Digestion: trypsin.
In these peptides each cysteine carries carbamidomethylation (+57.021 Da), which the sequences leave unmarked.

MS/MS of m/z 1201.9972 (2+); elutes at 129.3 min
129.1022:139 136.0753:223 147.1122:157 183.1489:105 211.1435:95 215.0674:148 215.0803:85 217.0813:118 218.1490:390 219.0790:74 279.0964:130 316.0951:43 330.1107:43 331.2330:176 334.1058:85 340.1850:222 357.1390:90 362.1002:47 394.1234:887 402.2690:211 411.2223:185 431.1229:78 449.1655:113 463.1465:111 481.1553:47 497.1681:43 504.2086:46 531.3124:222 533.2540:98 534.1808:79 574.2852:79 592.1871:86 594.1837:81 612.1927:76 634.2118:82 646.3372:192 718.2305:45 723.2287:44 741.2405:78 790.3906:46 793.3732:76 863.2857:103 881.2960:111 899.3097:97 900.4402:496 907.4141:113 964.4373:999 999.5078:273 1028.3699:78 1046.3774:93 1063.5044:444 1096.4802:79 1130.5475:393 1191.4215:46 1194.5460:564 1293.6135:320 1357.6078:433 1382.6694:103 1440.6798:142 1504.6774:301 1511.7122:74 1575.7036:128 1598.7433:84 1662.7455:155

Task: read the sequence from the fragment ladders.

The precursor sits at m/z 1201.9972 with charge 2+, so the neutral mass is 2401.980 Da.

The y series is read from the C-terminus and starts from water plus a proton (19.018):
y1 147.1122: +128.0944 = K
y2 218.1490: +71.0368 = A
y3 331.2330: +113.0840 = L/I
y4 402.2690: +71.0360 = A
y5 531.3124: +129.0434 = E
y6 646.3372: +115.0248 = D
y7 793.3732: +147.0360 = M(+15.99)
y8 907.4141: +114.0409 = N
y9 964.4373: +57.0232 = G
y10 1063.5044: +99.0671 = V
y11 1194.5460: +131.0416 = M
y12 1357.6078: +163.0618 = Y
y13 1504.6774: +147.0696 = F
y14 1575.7036: +71.0262 = A
Subtract the last y ion from the whole peptide (MH+): 827.28 = unidentified residues

b ions read from the N-terminal end; the starting point is a proton (1.007):
b2 279.0964: +278.0891 = a gap that fits D + Y, or F + M, or M + M(+15.99) (order open)
b3 394.1234: +115.0270 = D
b? 899.3097: +505.1863 = unidentified residues
b? 1046.3774: +147.0677 = F

Across the two ladders, b 394.1234 to the complement of y 1575.7036: 434.17 = unidentified residues

The steps fix [278.0891 Da]D[434.17 Da]AFYMVGNM(+15.99)DEALAK, where a mass stands for residues that they leave open. Leu and Ile weigh the same, so both are written L.

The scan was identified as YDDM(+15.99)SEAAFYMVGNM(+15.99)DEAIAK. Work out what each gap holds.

278.0891 = YD (calculated 278.090)
434.17 = M(+15.99)SEA (calculated 434.147)
Its calculated mass is 2401.975 Da, and the precursor gives 2401.980.

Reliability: highly likely
Annotated peaks: {"129.1022": "y1-H2O", "136.0753": "immonium Y", "147.1122": "y1", "217.0813": "int SE", "218.1490": "y2", "279.0964": "b2", "331.2330": "y3", "394.1234": "b3", "402.2690": "y4", "463.1465": "int M(+15.99)DEA", "531.3124": "y5", "646.3372": "y6", "793.3732": "y7", "881.2960": "b8-H2O", "899.3097": "b8", "900.4402": "y9-CH4SO", "907.4141": "y8", "964.4373": "y9", "999.5078": "y10-CH4SO", "1028.3699": "b9-H2O", "1046.3774": "b9", "1063.5044": "y10", "1130.5475": "y11-CH4SO", "1191.4215": "b10-H2O", "1194.5460": "y11", "1293.6135": "y12-CH4SO", "1357.6078": "y12", "1440.6798": "y13-CH4SO", "1504.6774": "y13", "1511.7122": "y14-CH4SO", "1575.7036": "y14"}